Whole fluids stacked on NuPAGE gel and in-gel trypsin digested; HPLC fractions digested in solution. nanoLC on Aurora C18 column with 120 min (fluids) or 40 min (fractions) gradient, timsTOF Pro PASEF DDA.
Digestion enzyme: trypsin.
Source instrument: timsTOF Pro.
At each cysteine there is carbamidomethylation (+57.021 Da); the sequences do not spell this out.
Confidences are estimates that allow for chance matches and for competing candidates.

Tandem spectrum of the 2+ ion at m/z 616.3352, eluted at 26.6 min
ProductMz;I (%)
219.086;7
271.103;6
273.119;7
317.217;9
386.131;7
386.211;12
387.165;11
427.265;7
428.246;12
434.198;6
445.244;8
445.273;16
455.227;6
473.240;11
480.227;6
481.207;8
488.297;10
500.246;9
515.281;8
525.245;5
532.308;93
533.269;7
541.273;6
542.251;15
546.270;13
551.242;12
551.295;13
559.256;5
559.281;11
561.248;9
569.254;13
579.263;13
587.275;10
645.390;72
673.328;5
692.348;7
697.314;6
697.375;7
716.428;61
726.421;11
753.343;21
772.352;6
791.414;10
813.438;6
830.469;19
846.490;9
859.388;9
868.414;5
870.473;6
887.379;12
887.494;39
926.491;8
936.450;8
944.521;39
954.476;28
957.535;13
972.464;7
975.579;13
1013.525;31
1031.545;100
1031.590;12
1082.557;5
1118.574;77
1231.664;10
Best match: LSSGGNALSQGIK (confident)
Modified residues: none; Formula: C51H90N16O19; Calculated mass: 1230.6568 Da; Mass error: -0.8 ppm; Explained intensity: 60%; Bond coverage: 11 of 12; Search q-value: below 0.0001; Stretches of unproven order: I12-K13
Fragment annotation:
m/z 273.119: int. SQG
m/z 317.217: y3
m/z 427.265: y4-H2O
m/z 428.246: y4-NH3
m/z 445.273: y4
m/z 515.281: y5-NH3
m/z 532.308: y5
m/z 559.281: a7
m/z 587.275: b7
m/z 645.390: y6
m/z 716.428: y7
m/z 813.438: y8-NH3
m/z 830.469: y8
m/z 887.494: y9
m/z 944.521: y10
m/z 972.464: b11
m/z 1013.525: y11-H2O
m/z 1031.545: y11
m/z 1118.574: y12
m/z 1231.664: prec